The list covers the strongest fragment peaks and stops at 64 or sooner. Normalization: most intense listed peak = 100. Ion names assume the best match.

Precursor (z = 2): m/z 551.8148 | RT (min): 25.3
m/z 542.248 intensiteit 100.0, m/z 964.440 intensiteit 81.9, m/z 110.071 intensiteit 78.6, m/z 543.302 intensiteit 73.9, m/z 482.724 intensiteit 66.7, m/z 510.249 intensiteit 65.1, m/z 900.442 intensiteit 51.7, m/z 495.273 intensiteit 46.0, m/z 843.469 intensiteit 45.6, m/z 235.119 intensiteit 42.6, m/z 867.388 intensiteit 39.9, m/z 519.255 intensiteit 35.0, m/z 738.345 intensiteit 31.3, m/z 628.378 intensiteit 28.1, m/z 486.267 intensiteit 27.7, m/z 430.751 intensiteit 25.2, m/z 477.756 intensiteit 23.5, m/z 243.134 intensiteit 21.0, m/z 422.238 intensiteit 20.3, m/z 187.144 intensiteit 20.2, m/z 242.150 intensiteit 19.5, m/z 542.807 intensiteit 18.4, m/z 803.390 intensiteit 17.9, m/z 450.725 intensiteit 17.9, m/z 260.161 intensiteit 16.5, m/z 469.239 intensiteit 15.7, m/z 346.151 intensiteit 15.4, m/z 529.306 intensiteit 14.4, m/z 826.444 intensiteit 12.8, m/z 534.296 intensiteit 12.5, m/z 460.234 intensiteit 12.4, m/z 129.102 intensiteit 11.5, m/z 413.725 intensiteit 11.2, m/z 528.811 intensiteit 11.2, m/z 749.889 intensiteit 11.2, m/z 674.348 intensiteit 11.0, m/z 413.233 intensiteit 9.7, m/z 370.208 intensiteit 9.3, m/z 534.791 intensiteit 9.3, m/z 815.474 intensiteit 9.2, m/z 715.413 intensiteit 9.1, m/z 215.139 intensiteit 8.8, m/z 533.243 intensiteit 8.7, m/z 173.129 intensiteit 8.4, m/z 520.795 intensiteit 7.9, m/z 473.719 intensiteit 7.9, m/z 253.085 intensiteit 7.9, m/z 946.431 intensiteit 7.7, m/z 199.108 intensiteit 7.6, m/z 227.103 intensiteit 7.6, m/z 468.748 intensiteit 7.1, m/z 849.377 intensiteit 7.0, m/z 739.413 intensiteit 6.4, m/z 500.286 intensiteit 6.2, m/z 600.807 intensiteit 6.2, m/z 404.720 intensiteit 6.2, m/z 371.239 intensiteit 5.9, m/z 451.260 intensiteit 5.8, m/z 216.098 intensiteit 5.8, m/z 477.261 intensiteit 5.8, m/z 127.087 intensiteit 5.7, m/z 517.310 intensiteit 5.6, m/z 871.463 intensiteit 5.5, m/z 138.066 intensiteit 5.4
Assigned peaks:
  260.161 y2
  215.139 b2
  371.239 b3
  500.286 b4
  628.378 b5
  715.413 b6
  843.469 b7
  422.238 b7++
  486.267 b8++
  242.150 y2-H2O
  243.134 y2-NH3
  370.208 y3-H2O
  871.463 y7-NH3
  826.444 b7-NH3
  413.233 b7-H2O++
  413.725 b7-NH3++
  477.261 b8-H2O++
  477.756 b8-NH3++
  187.144 a2
  815.474 a7
  542.807 p-H2O++
  543.302 p-NH3++
Assignment: TLREKSQQL, almost certain, 99%
Mods: none
Theoretical neutral mass: 1101.6142 Da
Share of listed intensity explained: 30%
Bond coverage: 7 of 8
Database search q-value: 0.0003
Taxon: Homo sapiens
Order not fixed by the main ion series: T1-L2

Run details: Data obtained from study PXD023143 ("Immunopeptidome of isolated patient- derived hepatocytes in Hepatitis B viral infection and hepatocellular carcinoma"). Sample: Homo sapiens. Conditions of this sample: extract: HLA-I bound peptides (immunoprecipitation). The peptides went into the measurement without being digested by a protease. Recorded with HCD fragmentation (instrument: Orbitrap Fusion Lumos).